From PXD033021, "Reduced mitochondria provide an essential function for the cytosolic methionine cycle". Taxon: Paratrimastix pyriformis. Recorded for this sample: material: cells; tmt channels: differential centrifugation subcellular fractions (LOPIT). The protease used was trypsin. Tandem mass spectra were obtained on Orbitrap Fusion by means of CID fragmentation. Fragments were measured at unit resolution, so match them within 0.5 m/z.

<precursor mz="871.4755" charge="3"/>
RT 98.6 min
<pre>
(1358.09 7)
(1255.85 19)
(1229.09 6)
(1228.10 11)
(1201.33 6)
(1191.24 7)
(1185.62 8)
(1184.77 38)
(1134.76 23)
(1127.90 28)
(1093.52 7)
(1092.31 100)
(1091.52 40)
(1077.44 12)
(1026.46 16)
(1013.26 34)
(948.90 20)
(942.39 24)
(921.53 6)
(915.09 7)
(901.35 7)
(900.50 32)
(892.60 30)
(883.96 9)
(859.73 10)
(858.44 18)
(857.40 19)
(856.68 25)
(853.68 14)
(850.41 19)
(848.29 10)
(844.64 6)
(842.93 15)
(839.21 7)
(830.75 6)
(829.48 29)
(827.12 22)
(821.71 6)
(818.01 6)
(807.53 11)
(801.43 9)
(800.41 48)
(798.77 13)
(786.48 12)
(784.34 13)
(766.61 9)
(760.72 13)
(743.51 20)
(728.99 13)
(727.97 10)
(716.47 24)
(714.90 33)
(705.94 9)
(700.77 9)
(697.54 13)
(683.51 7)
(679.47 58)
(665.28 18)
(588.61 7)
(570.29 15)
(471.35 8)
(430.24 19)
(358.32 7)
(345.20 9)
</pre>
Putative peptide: [TMT6plex]-QIVLTHGN[Ammonia-loss]GPQAGNLALQQDLGR 45%; or [TMT6plex]-QIVLTHGNGPQ[Ammonia-loss]AGNLALQQDLGR 30%
The peaks do not settle the modification site.
Observed mass: 2611.405 Da
Fragment assignments (best match): 345.20 [y3]; 358.32 [b1]; 471.35 [b2]; 570.29 [b3 or y5-H2O]; 588.61 [y5]; 679.47 [b11^2]; 683.51 [b4]; 705.94 [b12-H2O^2]; 714.90 [b12^2 or y21^3]; 716.47 [y6]; 743.51 [b13^2]; 760.72 [y15-H2O^2]; 766.61 [b5-H2O]; 800.41 [b14^2]; 818.01 [y16^2]; 829.48 [y7]; 848.29 [b15-H2O^2]; 857.40 [b15^2]; 892.60 [b16^2]; 900.50 [y8]; 901.35 [y8 M+1]; 915.09 [y18^2]; 921.53 [b6]; 1013.26 [b18^2]; 1077.44 [b19^2]; 1127.90 [y10]; 1134.76 [b20^2]; 1184.77 [y11]; 1185.62 [y11 M+1]; 1191.24 [b21^2]; 1255.85 [y12]